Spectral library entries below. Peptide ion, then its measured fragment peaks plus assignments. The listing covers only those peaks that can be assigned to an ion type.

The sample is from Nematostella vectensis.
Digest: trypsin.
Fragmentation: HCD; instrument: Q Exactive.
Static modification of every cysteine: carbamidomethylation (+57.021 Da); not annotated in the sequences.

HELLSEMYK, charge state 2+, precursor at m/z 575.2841
mz:84.045 height:19 assignment:Imm-E-H2O
mz:84.081 height:175 assignment:Imm-K-NH3
mz:86.097 height:238 assignment:Imm-L/I
mz:102.055 height:25 assignment:Imm-E
mz:104.053 height:96 assignment:Imm-M
mz:110.072 height:999 assignment:Imm-H
mz:129.102 height:308 assignment:y1-H2O
mz:130.086 height:137 assignment:y1-NH3
mz:136.076 height:331 assignment:Imm-Y
mz:147.113 height:361 assignment:y1
mz:239.114 height:129 assignment:a2
mz:249.098 height:90 assignment:b2-H2O
mz:267.109 height:372 assignment:b2
mz:292.163 height:18 assignment:y2-H2O
mz:310.176 height:161 assignment:y2
mz:362.182 height:118 assignment:b3-H2O
mz:380.191 height:90 assignment:b3
mz:441.218 height:88 assignment:y3
mz:493.276 height:66 assignment:b4
mz:657.294 height:28 assignment:y5
mz:709.351 height:112 assignment:b6
mz:770.374 height:77 assignment:y6
mz:840.385 height:81 assignment:b7
mz:883.457 height:169 assignment:y7
mz:1012.499 height:117 assignment:y8
Confidence in the match: 99%

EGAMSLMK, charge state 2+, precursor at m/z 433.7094
mz:84.045 height:199 assignment:Imm-E-H2O
mz:84.081 height:194 assignment:Imm-K-NH3
mz:86.097 height:265 assignment:Imm-L/I
mz:101.071 height:64 assignment:internal GA-CO
mz:102.055 height:189 assignment:a1
mz:104.053 height:619 assignment:Imm-M
mz:129.066 height:50 assignment:internal GA
mz:129.102 height:283 assignment:y1-H2O
mz:130.086 height:380 assignment:y1-NH3
mz:147.113 height:920 assignment:y1
mz:169.061 height:285 assignment:b2-H2O
mz:173.129 height:41 assignment:internal SL-CO
mz:175.090 height:150 assignment:internal AM-CO
mz:187.070 height:39 assignment:b2
mz:201.123 height:174 assignment:internal SL
mz:203.084 height:51 assignment:internal AM
mz:217.136 height:33 assignment:internal LM-CO
mz:240.098 height:57 assignment:b3-H2O
mz:245.132 height:33 assignment:internal LM
mz:260.141 height:49 assignment:y2-H2O
mz:278.153 height:655 assignment:y2
mz:305.159 height:104 assignment:y5++
mz:332.164 height:56 assignment:y6-NH3++
mz:371.137 height:59 assignment:b4-H2O
mz:391.236 height:231 assignment:y3
mz:458.166 height:91 assignment:b5-H2O
mz:460.259 height:39 assignment:y4-H2O
mz:478.269 height:999 assignment:y4
mz:609.309 height:205 assignment:y5
Confidence in the match: 99%